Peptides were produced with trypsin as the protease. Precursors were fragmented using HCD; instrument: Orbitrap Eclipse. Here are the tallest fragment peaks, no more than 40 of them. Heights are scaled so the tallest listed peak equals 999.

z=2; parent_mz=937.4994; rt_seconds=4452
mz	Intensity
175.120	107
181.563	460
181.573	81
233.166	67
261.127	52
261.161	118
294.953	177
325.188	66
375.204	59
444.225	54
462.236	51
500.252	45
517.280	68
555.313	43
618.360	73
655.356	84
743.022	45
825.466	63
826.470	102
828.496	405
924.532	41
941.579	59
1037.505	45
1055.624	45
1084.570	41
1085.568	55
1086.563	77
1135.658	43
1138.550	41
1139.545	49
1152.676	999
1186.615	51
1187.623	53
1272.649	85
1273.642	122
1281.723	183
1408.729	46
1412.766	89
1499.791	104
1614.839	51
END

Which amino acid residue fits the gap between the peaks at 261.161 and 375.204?
Gap of 114.043 observed, consistent with residue mass 114.043 for asparagine (N).

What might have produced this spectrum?
IFNSMEPNLPIGTTLAR, probability 0.99

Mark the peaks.
y1 (175.120), a2 (233.166), b2 (261.161), int(PNL) (325.188), b3 (375.204), b4-H2O (444.225), b4 (462.236), y6 (618.360), y8 (828.496), y9 (941.579), y10 (1055.624), y11-NH3 (1135.658), y11 (1152.676), y12 (1281.723), y13 (1412.766), y14 (1499.791)

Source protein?
U1 SNP1-associating protein 1 (USA1, Q03714), residues 149 to 165.